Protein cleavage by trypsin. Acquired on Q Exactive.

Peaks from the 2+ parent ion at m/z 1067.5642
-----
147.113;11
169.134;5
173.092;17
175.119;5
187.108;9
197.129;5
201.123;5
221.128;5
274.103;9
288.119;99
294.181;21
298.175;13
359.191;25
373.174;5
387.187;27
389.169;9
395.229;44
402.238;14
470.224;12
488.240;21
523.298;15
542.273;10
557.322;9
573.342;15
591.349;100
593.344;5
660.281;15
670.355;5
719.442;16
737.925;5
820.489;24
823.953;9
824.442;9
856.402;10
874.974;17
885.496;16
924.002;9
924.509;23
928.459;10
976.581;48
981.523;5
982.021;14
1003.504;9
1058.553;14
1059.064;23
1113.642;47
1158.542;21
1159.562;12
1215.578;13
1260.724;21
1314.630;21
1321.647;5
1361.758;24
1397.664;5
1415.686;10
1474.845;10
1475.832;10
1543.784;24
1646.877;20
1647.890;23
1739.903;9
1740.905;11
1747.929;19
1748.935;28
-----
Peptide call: TADVTGDLTFHGVTKPVTFK
Certainty: high, 99%
Formula: C97H152N24O30
Monoisotopic mass: 2133.1106 Da
Error: +1.5 ppm
Cleavages seen: 16 of 19
Precursor neutral mass: 2133.114 Da
Marked peaks:
-----
147.113;11 = y1
169.134;5 = PV-CO internal
173.092;17 = b2
175.119;5 = ?
187.108;9 = ?
197.129;5 = PV internal
201.123;5 = VT internal
221.128;5 = ?
274.103;9 = TGD internal
288.119;99 = b3
294.181;21 = y2
298.175;13 = PVT internal
359.191;25 = a4
373.174;5 = DVTG internal
387.187;27 = b4
389.169;9 = ?
395.229;44 = y3
402.238;14 = ?
470.224;12 = b5-H2O
488.240;21 = b5
523.298;15 = ?
542.273;10 = ?
557.322;9 = y10++
573.342;15 = y5-H2O
591.349;100 = y5
593.344;5 = ?
660.281;15 = b7
670.355;5 = ?
719.442;16 = y6
737.925;5 = y13++
820.489;24 = y7
823.953;9 = y15++
824.442;9 = ?
856.402;10 = b9-H2O
874.974;17 = ?
885.496;16 = ?
924.002;9 = y17++
924.509;23 = ?
928.459;10 = ?
976.581;48 = y9
981.523;5 = y18++
982.021;14 = ?
1003.504;9 = ?
1058.553;14 = parent-H2O++
1059.064;23 = parent-NH3++
1113.642;47 = y10
1158.542;21 = b11
1159.562;12 = ?
1215.578;13 = b12
1260.724;21 = y11
1314.630;21 = b13
1321.647;5 = ?
1361.758;24 = y12
1397.664;5 = b14-H2O
1415.686;10 = b14
1474.845;10 = y13
1475.832;10 = ?
1543.784;24 = b15
1646.877;20 = y15
1647.890;23 = y15 M+1
1739.903;9 = b17
1740.905;11 = b17 M+1
1747.929;19 = y16
1748.935;28 = y16 M+1
-----